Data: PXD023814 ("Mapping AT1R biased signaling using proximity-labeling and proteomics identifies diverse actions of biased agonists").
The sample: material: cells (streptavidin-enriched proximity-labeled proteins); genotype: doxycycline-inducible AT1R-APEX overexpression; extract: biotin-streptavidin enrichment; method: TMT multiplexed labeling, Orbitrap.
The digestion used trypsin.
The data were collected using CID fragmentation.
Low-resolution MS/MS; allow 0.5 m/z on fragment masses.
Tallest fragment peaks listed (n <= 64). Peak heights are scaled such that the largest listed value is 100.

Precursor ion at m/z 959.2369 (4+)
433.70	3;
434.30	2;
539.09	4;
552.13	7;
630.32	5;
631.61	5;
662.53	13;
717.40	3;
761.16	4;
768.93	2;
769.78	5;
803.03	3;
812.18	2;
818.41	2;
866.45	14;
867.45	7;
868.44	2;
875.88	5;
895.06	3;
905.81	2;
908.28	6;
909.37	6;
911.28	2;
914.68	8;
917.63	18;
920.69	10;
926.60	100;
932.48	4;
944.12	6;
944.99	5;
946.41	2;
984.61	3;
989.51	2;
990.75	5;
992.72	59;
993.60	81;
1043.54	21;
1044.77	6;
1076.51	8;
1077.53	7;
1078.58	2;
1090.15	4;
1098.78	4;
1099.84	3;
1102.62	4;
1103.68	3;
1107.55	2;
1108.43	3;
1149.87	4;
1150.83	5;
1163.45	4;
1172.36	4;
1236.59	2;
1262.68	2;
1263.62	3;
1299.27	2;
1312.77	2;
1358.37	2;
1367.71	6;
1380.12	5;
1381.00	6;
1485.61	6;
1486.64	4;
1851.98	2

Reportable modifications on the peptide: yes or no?
Yes. The peptide carries the following: a TMT 6/10/11-plex tag on the N-terminus and carbamidomethylation on C10.

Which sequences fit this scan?
(+229.16)-ITSVSTGNLC(+57.02)TEEQTPPPRPEAYPIPTQTYTR
Confidence: almost certain

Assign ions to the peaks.
866.45 -> y7, 433.70 -> y7++, 1076.51 -> y9 +PI, 768.93 -> y13++, 944.12 -> y16++ +PPR, 992.72 -> y17++ +P, 630.32 -> b4, 717.40 -> b5 +S, 818.41 -> b6 +T, 989.51 -> b8 +GN, 1102.62 -> b9 +L, 1262.68 -> b10 +C(+57.02), 867.45 -> y7 13C, 1077.53 -> y9 13C, 1103.68 -> b9 13C

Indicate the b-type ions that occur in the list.
b4, b5, b6, b8, b9 and b10.

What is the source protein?
Afadin (AFDN, P55196), residues 1197 to 1228.